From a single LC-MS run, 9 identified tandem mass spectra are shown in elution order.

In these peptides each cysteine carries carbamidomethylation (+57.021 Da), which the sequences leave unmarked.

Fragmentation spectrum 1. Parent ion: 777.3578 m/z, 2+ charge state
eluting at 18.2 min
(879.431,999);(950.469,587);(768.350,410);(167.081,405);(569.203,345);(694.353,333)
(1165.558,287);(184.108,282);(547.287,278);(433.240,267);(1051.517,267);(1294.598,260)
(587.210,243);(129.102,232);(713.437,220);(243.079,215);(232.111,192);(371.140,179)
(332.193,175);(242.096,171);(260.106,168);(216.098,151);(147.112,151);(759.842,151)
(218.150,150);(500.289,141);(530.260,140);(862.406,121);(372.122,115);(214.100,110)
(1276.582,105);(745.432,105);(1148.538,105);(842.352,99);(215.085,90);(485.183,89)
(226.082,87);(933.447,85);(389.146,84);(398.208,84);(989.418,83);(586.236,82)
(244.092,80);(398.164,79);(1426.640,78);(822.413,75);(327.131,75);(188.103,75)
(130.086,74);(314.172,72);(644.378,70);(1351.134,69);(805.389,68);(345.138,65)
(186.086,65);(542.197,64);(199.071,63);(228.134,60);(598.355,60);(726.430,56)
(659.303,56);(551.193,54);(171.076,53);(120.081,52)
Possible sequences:
* QMENTAGQFNTNAK (almost certain, 99%)
Source protein: Lipoprotein (ANACAC_00130, B0M9K7)
Marked peaks:
(879.431,999) [y8];(950.469,587) [y9];(768.350,410) [p-18(2+)];(167.081,405) [?];(569.203,345) [?];(694.353,333) [y6]
(1165.558,287) [y11];(184.108,282) [?];(547.287,278) [y5];(433.240,267) [y4];(1051.517,267) [y10];(1294.598,260) [y12]
(587.210,243) [b5-17];(129.102,232) [y1-18];(713.437,220) [?];(243.079,215) [b2-17];(232.111,192) [a2];(371.140,179) [b3-18]
(332.193,175) [y3];(242.096,171) [b2-18];(260.106,168) [b2];(216.098,151) [int. NT];(147.112,151) [y1];(759.842,151) [?]
(218.150,150) [y2];(500.289,141) [?];(530.260,140) [y5-17];(862.406,121) [y8-17];(372.122,115) [b3-17];(214.100,110) [?]
(1276.582,105) [y12-18];(745.432,105) [?];(1148.538,105) [y11-17];(842.352,99) [b8-18];(215.085,90) [?];(485.183,89) [b4-18]
(226.082,87) [int. EN-18];(933.447,85) [y9-17];(389.146,84) [b3];(398.208,84) [?];(989.418,83) [b9-18];(586.236,82) [b5-18]
(244.092,80) [int. EN];(398.164,79) [?];(1426.640,78) [?];(822.413,75) [y7];(327.131,75) [int. ENT-18];(188.103,75) [int. NT-28]
(130.086,74) [y1-17];(314.172,72) [?];(644.378,70) [?];(1351.134,69) [?];(805.389,68) [y7-17];(345.138,65) [int. ENT]
(186.086,65) [int. GQ];(542.197,64) [?];(199.071,63) [?];(228.134,60) [?];(598.355,60) [?];(726.430,56) [?]
(659.303,56) [?];(551.193,54) [?];(171.076,53) [?];(120.081,52) [imm. F]

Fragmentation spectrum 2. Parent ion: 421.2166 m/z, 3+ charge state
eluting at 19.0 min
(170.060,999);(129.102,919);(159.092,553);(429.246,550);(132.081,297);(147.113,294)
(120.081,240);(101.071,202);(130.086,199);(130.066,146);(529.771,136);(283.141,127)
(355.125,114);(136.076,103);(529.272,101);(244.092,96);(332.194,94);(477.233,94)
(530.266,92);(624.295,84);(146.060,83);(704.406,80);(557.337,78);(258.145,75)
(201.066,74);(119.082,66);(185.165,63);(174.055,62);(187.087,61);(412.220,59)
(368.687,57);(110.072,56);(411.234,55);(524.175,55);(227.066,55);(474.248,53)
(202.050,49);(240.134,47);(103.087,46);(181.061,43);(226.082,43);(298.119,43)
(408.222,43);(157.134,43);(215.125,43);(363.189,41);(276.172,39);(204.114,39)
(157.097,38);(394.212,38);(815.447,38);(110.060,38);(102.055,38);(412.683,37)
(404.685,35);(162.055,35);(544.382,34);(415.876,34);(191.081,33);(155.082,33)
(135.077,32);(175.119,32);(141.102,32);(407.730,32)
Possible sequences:
* WQDQFKPGQK (almost certain, 99%)
Source protein: GroES-like protein (ANACAC_00867, B0MBE0)
Marked peaks:
(170.060,999) [?];(129.102,919) [y1-18];(159.092,553) [imm. W];(429.246,550) [y4];(132.081,297) [?];(147.113,294) [y1]
(120.081,240) [imm. F];(101.071,202) [imm. Q];(130.086,199) [y1-17];(130.066,146) [?];(529.771,136) [y9-17(2+)];(283.141,127) [int. PGQ]
(355.125,114) [?];(136.076,103) [?];(529.272,101) [y9-18(2+)];(244.092,96) [?];(332.194,94) [y3];(477.233,94) [?]
(530.266,92) [?];(624.295,84) [?];(146.060,83) [?];(704.406,80) [y6];(557.337,78) [y5];(258.145,75) [y2-17]
(201.066,74) [?];(119.082,66) [?];(185.165,63) [?];(174.055,62) [?];(187.087,61) [?];(412.220,59) [y4-17]
(368.687,57) [?];(110.072,56) [?];(411.234,55) [y4-18];(524.175,55) [?];(227.066,55) [?];(474.248,53) [y8(2+)]
(202.050,49) [?];(240.134,47) [?];(103.087,46) [?];(181.061,43) [?];(226.082,43) [?];(298.119,43) [b2-17]
(408.222,43) [y7-17(2+)];(157.134,43) [?];(215.125,43) [y4(2+)];(363.189,41) [?];(276.172,39) [?];(204.114,39) [?]
(157.097,38) [?];(394.212,38) [?];(815.447,38) [y7-17];(110.060,38) [?];(102.055,38) [?];(412.683,37) [?]
(404.685,35) [?];(162.055,35) [?];(544.382,34) [?];(415.876,34) [?];(191.081,33) [?];(155.082,33) [?]
(135.077,32) [?];(175.119,32) [?];(141.102,32) [?];(407.730,32) [?]

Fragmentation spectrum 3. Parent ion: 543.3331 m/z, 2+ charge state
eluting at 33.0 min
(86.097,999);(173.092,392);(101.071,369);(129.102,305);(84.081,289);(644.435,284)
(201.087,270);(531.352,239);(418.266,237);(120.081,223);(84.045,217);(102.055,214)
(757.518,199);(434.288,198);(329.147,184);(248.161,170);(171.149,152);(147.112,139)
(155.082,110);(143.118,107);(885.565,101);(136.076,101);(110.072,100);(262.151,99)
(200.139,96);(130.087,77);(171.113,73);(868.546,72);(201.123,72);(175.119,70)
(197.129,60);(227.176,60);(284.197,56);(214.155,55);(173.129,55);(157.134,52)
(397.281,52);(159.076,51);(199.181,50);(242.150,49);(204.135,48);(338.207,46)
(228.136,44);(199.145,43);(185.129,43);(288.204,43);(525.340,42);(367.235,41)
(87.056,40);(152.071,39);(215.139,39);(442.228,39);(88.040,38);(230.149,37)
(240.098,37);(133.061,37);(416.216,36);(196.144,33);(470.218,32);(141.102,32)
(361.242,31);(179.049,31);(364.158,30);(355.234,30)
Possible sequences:
* AEQIILGITK (almost certain, 99%)
Source protein: DNA-directed RNA polymerase subunit beta' (rpoC, B0MHE6)
Marked peaks:
(86.097,999) [imm. L/I];(173.092,392) [a2];(101.071,369) [imm. Q];(129.102,305) [y1-18];(84.081,289) [imm. K-17];(644.435,284) [y6]
(201.087,270) [b2];(531.352,239) [y5];(418.266,237) [y4];(120.081,223) [?];(84.045,217) [imm. E-18];(102.055,214) [imm. E]
(757.518,199) [y7];(434.288,198) [y8-18(2+)];(329.147,184) [b3];(248.161,170) [y2];(171.149,152) [?];(147.112,139) [y1]
(155.082,110) [?];(143.118,107) [int. LG-28];(885.565,101) [y8];(136.076,101) [?];(110.072,100) [?];(262.151,99) [?]
(200.139,96) [?];(130.087,77) [y1-17];(171.113,73) [int. LG];(868.546,72) [y8-17];(201.123,72) [?];(175.119,70) [?]
(197.129,60) [int. IT-18];(227.176,60) [int. II];(284.197,56) [int. ILG];(214.155,55) [int. QI-28];(173.129,55) [?];(157.134,52) [?]
(397.281,52) [int. IILG];(159.076,51) [?];(199.181,50) [int. II-28];(242.150,49) [int. QI];(204.135,48) [?];(338.207,46) [?]
(228.136,44) [?];(199.145,43) [?];(185.129,43) [?];(288.204,43) [?];(525.340,42) [?];(367.235,41) [?]
(87.056,40) [?];(152.071,39) [?];(215.139,39) [int. IT];(442.228,39) [b4];(88.040,38) [?];(230.149,37) [y2-18]
(240.098,37) [?];(133.061,37) [?];(416.216,36) [?];(196.144,33) [?];(470.218,32) [?];(141.102,32) [?]
(361.242,31) [y3];(179.049,31) [?];(364.158,30) [?];(355.234,30) [int. QII]

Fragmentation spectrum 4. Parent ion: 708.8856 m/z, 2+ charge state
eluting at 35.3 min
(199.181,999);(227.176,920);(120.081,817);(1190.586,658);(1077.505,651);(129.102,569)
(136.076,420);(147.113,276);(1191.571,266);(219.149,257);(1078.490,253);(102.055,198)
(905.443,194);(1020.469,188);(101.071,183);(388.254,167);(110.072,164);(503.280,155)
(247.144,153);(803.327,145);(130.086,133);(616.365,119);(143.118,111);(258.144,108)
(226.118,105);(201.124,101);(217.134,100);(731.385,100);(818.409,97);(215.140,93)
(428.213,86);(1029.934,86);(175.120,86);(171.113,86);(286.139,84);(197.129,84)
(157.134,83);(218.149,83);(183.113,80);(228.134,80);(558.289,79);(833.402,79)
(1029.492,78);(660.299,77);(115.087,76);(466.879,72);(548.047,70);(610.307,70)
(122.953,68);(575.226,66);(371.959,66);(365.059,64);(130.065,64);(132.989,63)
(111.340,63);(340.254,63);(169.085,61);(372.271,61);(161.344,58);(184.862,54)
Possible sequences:
* ILLGDSSDIDLQK (almost certain, 99%)
Source protein: ATP-dependent Clp protease ATP-binding subunit ClpX (clpX, B0MBM1)
Marked peaks:
(199.181,999) [a2];(227.176,920) [b2];(120.081,817) [?];(1190.586,658) [y11];(1077.505,651) [y10];(129.102,569) [y1-18]
(136.076,420) [?];(147.113,276) [y1];(1191.571,266) [?];(219.149,257) [?];(1078.490,253) [?];(102.055,198) [?]
(905.443,194) [y8];(1020.469,188) [y9];(101.071,183) [imm. Q];(388.254,167) [y3];(110.072,164) [?];(503.280,155) [y4]
(247.144,153) [?];(803.327,145) [?];(130.086,133) [y1-17];(616.365,119) [y5];(143.118,111) [int. LG-28];(258.144,108) [y2-17]
(226.118,105) [?];(201.124,101) [?];(217.134,100) [?];(731.385,100) [y6];(818.409,97) [y7];(215.140,93) [?]
(428.213,86) [?];(1029.934,86) [?];(175.120,86) [?];(171.113,86) [int. LG];(286.139,84) [int. LGD];(197.129,84) [?]
(157.134,83) [?];(218.149,83) [?];(183.113,80) [?];(228.134,80) [?];(558.289,79) [?];(833.402,79) [?]
(1029.492,78) [b10];(660.299,77) [?];(115.087,76) [?];(466.879,72) [?];(548.047,70) [?];(610.307,70) [?]
(122.953,68) [?];(575.226,66) [?];(371.959,66) [?];(365.059,64) [?];(130.065,64) [?];(132.989,63) [?]
(111.340,63) [?];(340.254,63) [b3];(169.085,61) [?];(372.271,61) [?];(161.344,58) [?];(184.862,54) [?]

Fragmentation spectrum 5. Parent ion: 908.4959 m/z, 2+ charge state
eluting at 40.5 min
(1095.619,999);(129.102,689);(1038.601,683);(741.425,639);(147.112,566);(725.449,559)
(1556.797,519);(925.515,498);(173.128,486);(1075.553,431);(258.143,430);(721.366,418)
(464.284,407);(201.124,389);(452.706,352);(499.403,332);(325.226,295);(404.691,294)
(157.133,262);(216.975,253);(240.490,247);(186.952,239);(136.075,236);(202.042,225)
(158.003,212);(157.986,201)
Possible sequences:
* TVAALREPSLGPCFGIK (almost certain, 98%)
Source protein: Formate--tetrahydrofolate ligase (fhs, B0MJ48)
Marked peaks:
(1095.619,999) [b11];(129.102,689) [y1-18];(1038.601,683) [b10];(741.425,639) [b7];(147.112,566) [y1];(725.449,559) [?]
(1556.797,519) [b15];(925.515,498) [b9];(173.128,486) [a2];(1075.553,431) [y10];(258.143,430) [int. SLG];(721.366,418) [y6]
(464.284,407) [y4];(201.124,389) [b2];(452.706,352) [?];(499.403,332) [?];(325.226,295) [?];(404.691,294) [?]
(157.133,262) [?];(216.975,253) [?];(240.490,247) [?];(186.952,239) [?];(136.075,236) [?];(202.042,225) [?]
(158.003,212) [?];(157.986,201) [?]

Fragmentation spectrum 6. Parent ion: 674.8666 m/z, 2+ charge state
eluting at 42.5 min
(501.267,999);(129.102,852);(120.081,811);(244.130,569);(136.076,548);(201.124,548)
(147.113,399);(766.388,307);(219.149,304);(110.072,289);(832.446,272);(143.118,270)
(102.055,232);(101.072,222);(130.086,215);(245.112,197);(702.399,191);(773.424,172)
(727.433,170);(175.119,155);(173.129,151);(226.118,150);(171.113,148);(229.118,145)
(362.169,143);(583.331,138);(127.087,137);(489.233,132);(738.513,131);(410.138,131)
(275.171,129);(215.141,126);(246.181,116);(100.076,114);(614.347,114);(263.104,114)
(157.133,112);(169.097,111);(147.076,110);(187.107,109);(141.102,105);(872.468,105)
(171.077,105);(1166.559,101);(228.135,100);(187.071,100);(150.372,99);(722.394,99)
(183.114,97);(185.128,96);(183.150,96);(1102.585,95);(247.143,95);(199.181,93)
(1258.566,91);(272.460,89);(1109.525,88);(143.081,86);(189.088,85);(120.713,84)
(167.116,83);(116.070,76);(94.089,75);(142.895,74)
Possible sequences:
* VFDM[Oxidation]LLIPEGAK (almost certain, 99%)
Source protein: Phenylalanine--tRNA ligase beta subunit (pheT, B0MJ29)
Marked peaks:
(501.267,999) [y5];(129.102,852) [y1-18];(120.081,811) [imm. F];(244.130,569) [?];(136.076,548) [?];(201.124,548) [y2-17]
(147.113,399) [y1];(766.388,307) [?];(219.149,304) [a2];(110.072,289) [?];(832.446,272) [?];(143.118,270) [?]
(102.055,232) [imm. E];(101.072,222) [?];(130.086,215) [y1-17];(245.112,197) [?];(702.399,191) [?];(773.424,172) [?]
(727.433,170) [y7];(175.119,155) [?];(173.129,151) [?];(226.118,150) [?];(171.113,148) [?];(229.118,145) [?]
(362.169,143) [b3];(583.331,138) [?];(127.087,137) [?];(489.233,132) [int. DM[Oxidation]LL];(738.513,131) [?];(410.138,131) [int. FDM[Oxidation]]
(275.171,129) [y3];(215.141,126) [?];(246.181,116) [?];(100.076,114) [?];(614.347,114) [y6];(263.104,114) [?]
(157.133,112) [?];(169.097,111) [?];(147.076,110) [?];(187.107,109) [?];(141.102,105) [?];(872.468,105) [?]
(171.077,105) [?];(1166.559,101) [?];(228.135,100) [?];(187.071,100) [?];(150.372,99) [?];(722.394,99) [?]
(183.114,97) [?];(185.128,96) [?];(183.150,96) [?];(1102.585,95) [y10];(247.143,95) [b2];(199.181,93) [?]
(1258.566,91) [?];(272.460,89) [?];(1109.525,88) [?];(143.081,86) [?];(189.088,85) [?];(120.713,84) [?]
(167.116,83) [?];(116.070,76) [?];(94.089,75) [?];(142.895,74) [?]

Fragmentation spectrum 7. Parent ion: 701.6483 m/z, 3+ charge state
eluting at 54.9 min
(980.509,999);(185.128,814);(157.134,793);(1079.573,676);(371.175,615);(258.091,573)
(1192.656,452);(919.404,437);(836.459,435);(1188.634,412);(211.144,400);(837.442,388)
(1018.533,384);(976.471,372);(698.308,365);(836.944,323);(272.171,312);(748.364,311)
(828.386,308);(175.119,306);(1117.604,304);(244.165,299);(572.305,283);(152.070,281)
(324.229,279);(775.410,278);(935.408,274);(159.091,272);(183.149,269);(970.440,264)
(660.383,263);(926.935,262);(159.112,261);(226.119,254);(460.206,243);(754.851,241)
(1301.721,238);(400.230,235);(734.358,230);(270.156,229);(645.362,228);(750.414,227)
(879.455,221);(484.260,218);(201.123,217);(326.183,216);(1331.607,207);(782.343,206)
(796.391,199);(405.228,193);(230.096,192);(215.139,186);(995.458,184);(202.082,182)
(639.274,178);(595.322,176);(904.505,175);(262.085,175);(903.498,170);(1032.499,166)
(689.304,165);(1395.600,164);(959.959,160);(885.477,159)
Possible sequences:
* VSGGM[Oxidation]FLDM[Oxidation]TIHDFDMVR (highly likely, 90%)
Source protein: Oxidoreductase, NAD-binding domain protein (ANACAC_02141, B0MFP2)
Marked peaks:
(980.509,999) [?];(185.128,814) [?];(157.134,793) [?];(1079.573,676) [?];(371.175,615) [?];(258.091,573) [?]
(1192.656,452) [?];(919.404,437) [y7];(836.459,435) [?];(1188.634,412) [?];(211.144,400) [?];(837.442,388) [?]
(1018.533,384) [?];(976.471,372) [?];(698.308,365) [y11(2+)];(836.944,323) [?];(272.171,312) [?];(748.364,311) [?]
(828.386,308) [y13(2+)];(175.119,306) [y1];(1117.604,304) [?];(244.165,299) [?];(572.305,283) [?];(152.070,281) [?]
(324.229,279) [?];(775.410,278) [?];(935.408,274) [?];(159.091,272) [?];(183.149,269) [?];(970.440,264) [?]
(660.383,263) [?];(926.935,262) [?];(159.112,261) [a2];(226.119,254) [b3-18];(460.206,243) [y7(2+)];(754.851,241) [y12(2+)]
(1301.721,238) [?];(400.230,235) [?];(734.358,230) [?];(270.156,229) [?];(645.362,228) [?];(750.414,227) [?]
(879.455,221) [?];(484.260,218) [?];(201.123,217) [?];(326.183,216) [?];(1331.607,207) [y11-64];(782.343,206) [y6]
(796.391,199) [?];(405.228,193) [y3];(230.096,192) [?];(215.139,186) [?];(995.458,184) [?];(202.082,182) [?]
(639.274,178) [?];(595.322,176) [?];(904.505,175) [?];(262.085,175) [?];(903.498,170) [?];(1032.499,166) [y8]
(689.304,165) [y11-18(2+)];(1395.600,164) [y11];(959.959,160) [?];(885.477,159) [?]

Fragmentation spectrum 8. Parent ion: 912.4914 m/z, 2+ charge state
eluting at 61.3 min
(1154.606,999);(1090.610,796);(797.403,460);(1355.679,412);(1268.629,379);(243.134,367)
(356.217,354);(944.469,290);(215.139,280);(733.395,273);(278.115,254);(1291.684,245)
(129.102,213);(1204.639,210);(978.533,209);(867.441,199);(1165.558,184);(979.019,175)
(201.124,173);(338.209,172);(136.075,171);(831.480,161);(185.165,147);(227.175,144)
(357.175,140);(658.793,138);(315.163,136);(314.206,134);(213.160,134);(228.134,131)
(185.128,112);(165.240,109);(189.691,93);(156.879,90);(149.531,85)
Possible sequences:
* EILLSNPLFFGATM[Oxidation]VR (highly likely, 90%)
Source protein: Phosphate acetyltransferase (pta, B0M9X1)
Marked peaks:
(1154.606,999) [y10];(1090.610,796) [y10-64];(797.403,460) [y7];(1355.679,412) [y12];(1268.629,379) [y11];(243.134,367) [b2]
(356.217,354) [b3];(944.469,290) [y8];(215.139,280) [a2];(733.395,273) [?];(278.115,254) [?];(1291.684,245) [y12-64]
(129.102,213) [?];(1204.639,210) [?];(978.533,209) [?];(867.441,199) [?];(1165.558,184) [?];(979.019,175) [?]
(201.124,173) [int. LS];(338.209,172) [b3-18];(136.075,171) [?];(831.480,161) [?];(185.165,147) [?];(227.175,144) [int. IL]
(357.175,140) [?];(658.793,138) [?];(315.163,136) [?];(314.206,134) [int. LLS];(213.160,134) [?];(228.134,131) [?]
(185.128,112) [?];(165.240,109) [?];(189.691,93) [?];(156.879,90) [?];(149.531,85) [?]

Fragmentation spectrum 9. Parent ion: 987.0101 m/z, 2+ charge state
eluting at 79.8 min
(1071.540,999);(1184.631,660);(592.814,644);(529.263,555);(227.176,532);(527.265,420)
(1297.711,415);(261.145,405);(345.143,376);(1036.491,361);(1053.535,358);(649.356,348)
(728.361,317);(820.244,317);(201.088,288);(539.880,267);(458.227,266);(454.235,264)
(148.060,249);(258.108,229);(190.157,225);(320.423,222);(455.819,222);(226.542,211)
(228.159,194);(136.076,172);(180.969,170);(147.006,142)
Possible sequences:
* QGAITQELTEIISGAEALE (highly likely, 90%)
Source protein: ATP synthase gamma chain (atpG, B0MFM6)
Marked peaks:
(1071.540,999) [b10];(1184.631,660) [b11];(592.814,644) [?];(529.263,555) [?];(227.176,532) [?];(527.265,420) [?]
(1297.711,415) [b12];(261.145,405) [y2];(345.143,376) [int. SGAE];(1036.491,361) [?];(1053.535,358) [b10-18];(649.356,348) [?]
(728.361,317) [b7];(820.244,317) [?];(201.088,288) [?];(539.880,267) [?];(458.227,266) [?];(454.235,264) [b5-17]
(148.060,249) [y1];(258.108,229) [int. GAE];(190.157,225) [?];(320.423,222) [?];(455.819,222) [?];(226.542,211) [?]
(228.159,194) [?];(136.076,172) [?];(180.969,170) [?];(147.006,142) [?]

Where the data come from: Organisms in this study: Anaerostipes caccae and Pseudoramibacter alactolyticus. Mid-exponential cell pellets lysed by bead beating in deoxycholate/B-PER, TCA precipitation, reduction/alkylation, trypsin digestion, C18 tip cleanup; label-free nanoLC-MS/MS on Q Exactive, C18, positive mode, Top10 DDA. Sample conditions: material: cells; time: mid-exponential phase. Digest: trypsin. Fragmentation: HCD; instrument: Q Exactive.